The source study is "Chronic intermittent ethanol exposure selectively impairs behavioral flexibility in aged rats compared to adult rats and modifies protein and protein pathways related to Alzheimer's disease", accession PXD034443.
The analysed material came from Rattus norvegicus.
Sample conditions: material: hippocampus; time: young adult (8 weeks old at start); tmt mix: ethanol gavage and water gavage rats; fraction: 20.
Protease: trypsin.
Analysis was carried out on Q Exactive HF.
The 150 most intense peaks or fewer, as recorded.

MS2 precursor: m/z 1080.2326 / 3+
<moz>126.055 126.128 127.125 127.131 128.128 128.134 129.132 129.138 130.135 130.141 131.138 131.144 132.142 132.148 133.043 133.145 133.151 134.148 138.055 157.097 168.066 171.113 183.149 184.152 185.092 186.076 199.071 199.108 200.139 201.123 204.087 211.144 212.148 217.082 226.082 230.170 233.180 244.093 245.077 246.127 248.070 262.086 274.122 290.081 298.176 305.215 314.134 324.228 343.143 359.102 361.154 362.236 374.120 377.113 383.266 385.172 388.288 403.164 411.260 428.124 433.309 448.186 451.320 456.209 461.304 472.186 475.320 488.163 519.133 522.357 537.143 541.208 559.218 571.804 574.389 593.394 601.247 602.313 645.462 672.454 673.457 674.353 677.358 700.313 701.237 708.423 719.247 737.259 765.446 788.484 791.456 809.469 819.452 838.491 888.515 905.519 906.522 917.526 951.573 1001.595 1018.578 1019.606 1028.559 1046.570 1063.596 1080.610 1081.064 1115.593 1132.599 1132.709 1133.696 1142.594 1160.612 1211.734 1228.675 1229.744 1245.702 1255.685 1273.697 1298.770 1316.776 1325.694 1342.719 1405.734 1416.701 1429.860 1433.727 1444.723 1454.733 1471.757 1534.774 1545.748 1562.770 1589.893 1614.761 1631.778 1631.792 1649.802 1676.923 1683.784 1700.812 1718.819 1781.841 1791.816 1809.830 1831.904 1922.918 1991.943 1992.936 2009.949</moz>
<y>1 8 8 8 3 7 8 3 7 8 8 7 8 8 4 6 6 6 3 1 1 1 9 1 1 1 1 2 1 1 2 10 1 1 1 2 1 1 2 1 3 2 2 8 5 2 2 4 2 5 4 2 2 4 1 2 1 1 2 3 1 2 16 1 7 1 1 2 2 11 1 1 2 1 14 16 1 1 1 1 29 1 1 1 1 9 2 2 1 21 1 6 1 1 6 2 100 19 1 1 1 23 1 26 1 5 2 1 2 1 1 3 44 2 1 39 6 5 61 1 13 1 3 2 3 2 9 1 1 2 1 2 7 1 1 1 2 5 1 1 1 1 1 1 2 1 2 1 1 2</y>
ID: [TMTpro]-GVLVDEENIC[Carbamidomethyl]ESC[Carbamidomethyl]LSPILPTDAAK[TMTpro]
Confidence in the match: almost certain
Molecular formula: C127[13C]14H234N30[15N]4O47S2
Theoretical neutral mass: 3237.6758 Da
Precursor error: +0.0 ppm
Matched intensity: 92%
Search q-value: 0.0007
Source protein: Vacuolar protein sorting-associated protein 41 homolog (Vps41, A0A8I5ZWM9)
Neutral mass: 3237.676 Da
Annotated peaks: reporter ion 126.128, reporter ion 127.125, reporter ion 127.131, reporter ion 128.128, reporter ion 128.134, reporter ion 129.132, reporter ion 129.138, reporter ion 130.135, reporter ion 130.141, reporter ion 131.138, reporter ion 131.144, reporter ion 132.142, reporter ion 132.148, immonium C(cam) 133.043, reporter ion 133.145, reporter ion 133.151, reporter ion 134.148, int SP-CO 157.097, int PT-CO 171.113, int PI-CO 183.149, int PI-CO isotope 184.152, int SP 185.092, int ES-H2O 199.071, int PT 199.108, int LS 201.123, int PI 211.144, int PI isotope 212.148, int ES 217.082, int EN-H2O 226.082, int EN 244.093, int DE 245.077, int IC[Carbamidomethyl]-CO 246.127, int SC[Carbamidomethyl] 248.070, int C[Carbamidomethyl]E-CO 262.086, int IC[Carbamidomethyl] 274.122, int C[Carbamidomethyl]E 290.081, int LSP 298.176, cleaved tag 305.215, int PTD 314.134, int PIL 324.228, int SC[Carbamidomethyl]L-H2O 343.143, int C[Carbamidomethyl]ES-H2O 359.102, int SC[Carbamidomethyl]L 361.154, b1 362.236, int DEE 374.120, int C[Carbamidomethyl]ES 377.113, int PTDA 385.172, int IC[Carbamidomethyl]E 403.164, int LSPI 411.260, a2 433.309, int SC[Carbamidomethyl]LS 448.186, y1 451.320, int PTDAA 456.209, b2 461.304, int DEEN 488.163, y2 522.357, int C[Carbamidomethyl]ESC[Carbamidomethyl] 537.143, b3 574.389, y3 593.394, a4 645.462, b4 673.457, y4 708.423, b5 788.484, y5-H2O 791.456, y5 809.469, y6-H2O 888.515, y6 906.522, b6 917.526, y7-H2O 1001.595, a7 1018.578, y7 1019.606, b7-H2O 1028.559, b7 1046.570, b8-H2O 1142.594, b8 1160.612, y9-H2O 1211.734, y9 1229.744, a9 1245.702, b9-H2O 1255.685, b9 1273.697, y10-H2O 1298.770, y10 1316.776, a10 1405.734, b10-NH3 1416.701, y11 1429.860, b10 1433.727, a11 1534.774, b11-NH3 1545.748, b11 1562.770, y12 1589.893, b12-H2O 1631.792, b12 1649.802, y13 1676.923, a13 1781.841, b13-H2O 1791.816, b13 1809.830, b14 1922.918, b15-H2O 1991.943, b15-NH3 1992.936, b15 2009.949